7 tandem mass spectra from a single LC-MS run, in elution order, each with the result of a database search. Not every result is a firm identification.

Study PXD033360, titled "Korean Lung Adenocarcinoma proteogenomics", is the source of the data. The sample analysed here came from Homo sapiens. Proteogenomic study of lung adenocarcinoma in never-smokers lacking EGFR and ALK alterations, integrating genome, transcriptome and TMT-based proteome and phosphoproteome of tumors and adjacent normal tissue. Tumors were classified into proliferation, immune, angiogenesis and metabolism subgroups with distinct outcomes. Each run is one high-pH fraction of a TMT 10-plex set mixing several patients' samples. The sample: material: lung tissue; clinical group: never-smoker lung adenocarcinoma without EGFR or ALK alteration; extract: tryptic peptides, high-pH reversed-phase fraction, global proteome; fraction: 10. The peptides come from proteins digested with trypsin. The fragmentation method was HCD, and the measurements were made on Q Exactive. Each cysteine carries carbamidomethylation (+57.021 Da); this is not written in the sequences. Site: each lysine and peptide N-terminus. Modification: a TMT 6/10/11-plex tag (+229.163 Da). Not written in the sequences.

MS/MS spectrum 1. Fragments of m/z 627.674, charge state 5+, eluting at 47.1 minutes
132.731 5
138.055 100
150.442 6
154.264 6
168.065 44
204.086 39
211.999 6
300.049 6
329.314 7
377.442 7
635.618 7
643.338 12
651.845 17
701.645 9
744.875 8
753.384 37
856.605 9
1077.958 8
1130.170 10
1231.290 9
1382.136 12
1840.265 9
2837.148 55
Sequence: no confident match
Precursor neutral mass: 3133.334 Da

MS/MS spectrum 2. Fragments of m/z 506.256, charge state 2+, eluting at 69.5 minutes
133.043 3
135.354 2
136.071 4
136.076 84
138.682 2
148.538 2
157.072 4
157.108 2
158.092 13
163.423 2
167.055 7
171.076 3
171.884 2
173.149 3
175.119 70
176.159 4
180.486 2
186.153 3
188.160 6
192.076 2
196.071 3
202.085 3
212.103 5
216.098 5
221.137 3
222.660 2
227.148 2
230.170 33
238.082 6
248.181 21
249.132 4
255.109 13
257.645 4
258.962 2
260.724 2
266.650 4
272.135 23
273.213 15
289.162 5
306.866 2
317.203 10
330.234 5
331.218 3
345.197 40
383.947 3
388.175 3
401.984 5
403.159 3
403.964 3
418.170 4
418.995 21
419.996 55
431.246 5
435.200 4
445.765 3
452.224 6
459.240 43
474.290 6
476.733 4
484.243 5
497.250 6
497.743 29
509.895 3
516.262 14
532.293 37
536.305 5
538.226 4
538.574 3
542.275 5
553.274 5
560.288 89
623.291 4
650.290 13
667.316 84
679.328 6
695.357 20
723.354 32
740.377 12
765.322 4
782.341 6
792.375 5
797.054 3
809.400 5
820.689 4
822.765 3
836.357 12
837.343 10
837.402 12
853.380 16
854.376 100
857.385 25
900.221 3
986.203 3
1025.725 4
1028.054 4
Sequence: no confident match
Precursor neutral mass: 1010.497 Da

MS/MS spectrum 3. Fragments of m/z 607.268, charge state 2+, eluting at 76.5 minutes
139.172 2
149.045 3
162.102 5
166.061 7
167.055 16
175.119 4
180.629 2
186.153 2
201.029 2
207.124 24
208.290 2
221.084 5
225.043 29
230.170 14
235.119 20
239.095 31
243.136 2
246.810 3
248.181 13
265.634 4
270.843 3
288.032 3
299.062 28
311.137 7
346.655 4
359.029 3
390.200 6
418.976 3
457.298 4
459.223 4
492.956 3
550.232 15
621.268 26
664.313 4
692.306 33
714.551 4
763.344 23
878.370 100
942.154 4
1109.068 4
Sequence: no reliable match
Precursor neutral mass: 1212.521 Da

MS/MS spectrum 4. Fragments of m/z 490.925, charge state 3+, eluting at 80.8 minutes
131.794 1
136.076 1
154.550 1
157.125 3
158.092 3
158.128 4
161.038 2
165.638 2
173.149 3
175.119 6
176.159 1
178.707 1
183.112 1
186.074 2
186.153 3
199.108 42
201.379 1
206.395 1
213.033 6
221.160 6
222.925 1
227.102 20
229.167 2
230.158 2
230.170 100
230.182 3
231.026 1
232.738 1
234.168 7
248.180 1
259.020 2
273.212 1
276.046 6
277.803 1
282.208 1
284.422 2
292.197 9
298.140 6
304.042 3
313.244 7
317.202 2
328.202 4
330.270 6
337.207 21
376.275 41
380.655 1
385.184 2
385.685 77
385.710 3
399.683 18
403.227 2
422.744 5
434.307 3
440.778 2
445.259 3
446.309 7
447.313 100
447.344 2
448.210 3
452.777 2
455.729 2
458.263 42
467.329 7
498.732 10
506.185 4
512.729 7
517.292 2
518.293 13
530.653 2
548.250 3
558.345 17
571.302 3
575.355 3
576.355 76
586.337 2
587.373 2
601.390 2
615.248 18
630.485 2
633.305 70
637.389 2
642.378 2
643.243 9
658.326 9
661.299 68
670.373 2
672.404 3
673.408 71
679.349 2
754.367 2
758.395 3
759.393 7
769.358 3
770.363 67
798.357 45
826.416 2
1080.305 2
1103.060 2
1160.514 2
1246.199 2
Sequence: unknown
Precursor neutral mass: 1469.753 Da

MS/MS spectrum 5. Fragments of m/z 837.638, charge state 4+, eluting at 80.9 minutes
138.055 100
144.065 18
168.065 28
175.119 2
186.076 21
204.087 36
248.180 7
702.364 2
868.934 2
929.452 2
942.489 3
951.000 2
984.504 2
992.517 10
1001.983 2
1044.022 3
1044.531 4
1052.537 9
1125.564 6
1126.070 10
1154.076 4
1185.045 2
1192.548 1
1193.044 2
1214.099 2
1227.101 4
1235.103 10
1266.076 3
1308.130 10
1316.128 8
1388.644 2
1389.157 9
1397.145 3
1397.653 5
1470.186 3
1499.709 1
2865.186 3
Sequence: no confident match
Precursor neutral mass: 3346.523 Da

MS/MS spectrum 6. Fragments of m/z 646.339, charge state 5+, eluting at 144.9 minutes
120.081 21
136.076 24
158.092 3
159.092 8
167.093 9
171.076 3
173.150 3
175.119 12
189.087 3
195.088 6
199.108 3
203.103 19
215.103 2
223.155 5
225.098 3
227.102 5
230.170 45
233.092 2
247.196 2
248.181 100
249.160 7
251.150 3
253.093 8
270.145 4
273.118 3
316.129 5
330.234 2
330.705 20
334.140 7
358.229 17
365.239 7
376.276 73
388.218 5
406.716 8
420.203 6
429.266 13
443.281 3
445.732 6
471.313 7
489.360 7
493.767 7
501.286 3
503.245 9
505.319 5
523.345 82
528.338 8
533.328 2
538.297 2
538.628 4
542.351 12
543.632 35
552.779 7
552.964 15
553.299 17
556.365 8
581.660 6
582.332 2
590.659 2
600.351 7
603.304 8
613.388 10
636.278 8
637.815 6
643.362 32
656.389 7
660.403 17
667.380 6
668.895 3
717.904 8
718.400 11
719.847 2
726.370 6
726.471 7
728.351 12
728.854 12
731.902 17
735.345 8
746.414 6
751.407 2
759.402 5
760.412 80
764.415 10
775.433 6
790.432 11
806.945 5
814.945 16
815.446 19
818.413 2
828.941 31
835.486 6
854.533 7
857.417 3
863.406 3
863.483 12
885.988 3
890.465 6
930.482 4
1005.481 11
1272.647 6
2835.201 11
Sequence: no reliable match
Precursor neutral mass: 3226.659 Da

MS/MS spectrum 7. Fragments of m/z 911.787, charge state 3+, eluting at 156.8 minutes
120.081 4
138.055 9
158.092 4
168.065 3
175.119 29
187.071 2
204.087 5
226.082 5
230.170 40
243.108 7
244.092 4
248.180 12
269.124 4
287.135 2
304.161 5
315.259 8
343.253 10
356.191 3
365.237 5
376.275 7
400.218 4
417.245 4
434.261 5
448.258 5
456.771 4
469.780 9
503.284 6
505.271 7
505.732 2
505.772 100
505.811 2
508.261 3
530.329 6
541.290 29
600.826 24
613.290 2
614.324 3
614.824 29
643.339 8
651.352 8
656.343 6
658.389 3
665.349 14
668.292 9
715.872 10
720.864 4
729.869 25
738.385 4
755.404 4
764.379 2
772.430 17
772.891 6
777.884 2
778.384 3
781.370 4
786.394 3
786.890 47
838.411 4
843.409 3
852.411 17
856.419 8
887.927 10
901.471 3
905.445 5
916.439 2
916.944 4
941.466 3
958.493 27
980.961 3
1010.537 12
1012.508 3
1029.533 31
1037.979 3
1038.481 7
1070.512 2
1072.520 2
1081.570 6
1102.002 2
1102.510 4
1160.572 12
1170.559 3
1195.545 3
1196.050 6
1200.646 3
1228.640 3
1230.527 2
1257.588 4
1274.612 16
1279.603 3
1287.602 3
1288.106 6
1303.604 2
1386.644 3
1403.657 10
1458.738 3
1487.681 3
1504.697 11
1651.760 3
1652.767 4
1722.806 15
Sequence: not identified
Precursor neutral mass: 2732.339 Da